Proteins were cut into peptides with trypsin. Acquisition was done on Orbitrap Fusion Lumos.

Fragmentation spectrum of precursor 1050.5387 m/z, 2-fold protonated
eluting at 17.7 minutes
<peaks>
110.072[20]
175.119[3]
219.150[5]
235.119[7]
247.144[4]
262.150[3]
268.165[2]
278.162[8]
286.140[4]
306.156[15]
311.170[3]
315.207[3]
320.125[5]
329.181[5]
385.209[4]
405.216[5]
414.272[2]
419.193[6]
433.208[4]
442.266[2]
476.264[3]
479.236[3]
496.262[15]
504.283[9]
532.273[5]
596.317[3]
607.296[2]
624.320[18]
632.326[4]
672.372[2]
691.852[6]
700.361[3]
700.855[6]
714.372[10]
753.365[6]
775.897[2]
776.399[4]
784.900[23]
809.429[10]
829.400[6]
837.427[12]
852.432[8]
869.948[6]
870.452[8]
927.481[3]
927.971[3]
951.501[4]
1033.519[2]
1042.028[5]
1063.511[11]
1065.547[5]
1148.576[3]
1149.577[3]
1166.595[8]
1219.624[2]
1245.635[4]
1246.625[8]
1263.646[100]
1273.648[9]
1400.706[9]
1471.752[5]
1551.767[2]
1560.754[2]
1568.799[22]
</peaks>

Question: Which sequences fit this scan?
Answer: VFDGLPAHPTNVVEQPHSR
Confidence: 99%

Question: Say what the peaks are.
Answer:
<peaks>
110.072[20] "imm H"
175.119[3] "y1"
219.150[5] "a2"
235.119[7] "internal-HP"
247.144[4] "b2"
262.150[3] "y2"
268.165[2] "internal-GLP"
278.162[8] "?"
286.140[4] "internal-DGL"
306.156[15] "internal-PAH"
311.170[3] "?"
315.207[3] "?"
320.125[5] "internal-FDG"
329.181[5] "?"
385.209[4] "?"
405.216[5] "?"
414.272[2] "?"
419.193[6] "b4"
433.208[4] "internal-FDGL"
442.266[2] "?"
476.264[3] "?"
479.236[3] "y4-NH3"
496.262[15] "y4"
504.283[9] "a5"
532.273[5] "b5"
596.317[3] "?"
607.296[2] "y5-NH3"
624.320[18] "y5"
632.326[4] "y11^2"
672.372[2] "a7"
691.852[6] "y12-H2O^2"
700.361[3] "b7"
700.855[6] "y12^2"
714.372[10] "?"
753.365[6] "y6"
775.897[2] "y14-H2O^2"
776.399[4] "y14-H2O^2 isotope"
784.900[23] "y14^2"
809.429[10] "a8"
829.400[6] "?"
837.427[12] "b8"
852.432[8] "y7"
869.948[6] "y16^2"
870.452[8] "y16^2 isotope"
927.481[3] "?"
927.971[3] "?"
951.501[4] "y8"
1033.519[2] "?"
1042.028[5] "p-NH3^2"
1063.511[11] "?"
1065.547[5] "y9"
1148.576[3] "y10-H2O"
1149.577[3] "b11"
1166.595[8] "y10"
1219.624[2] "?"
1245.635[4] "y11-H2O"
1246.625[8] "y11-NH3"
1263.646[100] "y11"
1273.648[9] "?"
1400.706[9] "y12"
1471.752[5] "y13"
1551.767[2] "y14-NH3"
1560.754[2] "?"
1568.799[22] "y14"
</peaks>

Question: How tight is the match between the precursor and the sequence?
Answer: Since the calculated m/z is 1050.5347, the error works out to +3.8 ppm.

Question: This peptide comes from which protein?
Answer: 2-oxoglutarate dehydrogenase E1 component (VC_2087, Q9KQB3), residues 44 to 62.

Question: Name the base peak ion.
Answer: Ion: y11. m/z: 1263.646. Corresponds to the last 11 residues (PTNVVEQPHSR), charge 1+.